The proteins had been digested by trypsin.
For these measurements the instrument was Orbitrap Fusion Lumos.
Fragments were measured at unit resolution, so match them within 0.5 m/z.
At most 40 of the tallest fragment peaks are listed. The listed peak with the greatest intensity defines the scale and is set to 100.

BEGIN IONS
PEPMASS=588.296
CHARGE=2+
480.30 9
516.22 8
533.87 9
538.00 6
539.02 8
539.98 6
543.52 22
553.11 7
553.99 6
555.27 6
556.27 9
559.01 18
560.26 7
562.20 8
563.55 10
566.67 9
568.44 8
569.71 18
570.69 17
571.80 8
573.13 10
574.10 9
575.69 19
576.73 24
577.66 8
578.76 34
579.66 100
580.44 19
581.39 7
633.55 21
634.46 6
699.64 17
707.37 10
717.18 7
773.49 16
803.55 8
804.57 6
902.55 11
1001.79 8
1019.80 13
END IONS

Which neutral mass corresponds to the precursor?
1174.577 Da, obtained as 2 × (m/z − 1.00728).

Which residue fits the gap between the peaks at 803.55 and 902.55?
The match is valine (V): gap 99.00, residue mass 99.07.

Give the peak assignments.
543.52 = b5, 579.66 = precursor-H2O^2, 633.55 = y5, 634.46 = y5 M+1, 803.55 = b7, 902.55 = b8, 1019.80 = y9

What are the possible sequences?
RPSSDMEVVR (secure)